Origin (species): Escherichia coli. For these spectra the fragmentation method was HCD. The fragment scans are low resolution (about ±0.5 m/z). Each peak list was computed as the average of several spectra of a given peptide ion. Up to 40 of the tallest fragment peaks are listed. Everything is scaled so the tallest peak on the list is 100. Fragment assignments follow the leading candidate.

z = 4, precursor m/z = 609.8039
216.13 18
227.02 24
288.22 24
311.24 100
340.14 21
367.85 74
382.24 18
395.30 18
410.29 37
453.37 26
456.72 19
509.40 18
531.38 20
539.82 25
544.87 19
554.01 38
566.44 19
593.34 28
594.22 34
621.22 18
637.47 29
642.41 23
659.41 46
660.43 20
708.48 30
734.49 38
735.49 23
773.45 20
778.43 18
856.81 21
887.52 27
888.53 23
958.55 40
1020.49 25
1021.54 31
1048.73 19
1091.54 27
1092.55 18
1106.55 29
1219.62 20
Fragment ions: y2 +LR = 288.22; y4 +QD = 531.38; y5 +Q = 659.41; y7 +DL = 887.52; y8 +A = 958.55; b2 +TN = 216.13; b11 = 1106.55; b11++ = 554.01; b12 +L = 1219.62; y5-NH3 = 642.41; b3-H2O = 311.24; b11-H2O++ = 544.87; y5 iso1 = 660.43
Top hit: TNIDPHGTAQALMQADLQQDLR (confidence 90%)
Matched intensity: 38%; Cleavages seen: 8 of 21; Protein's organism: Escherichia coli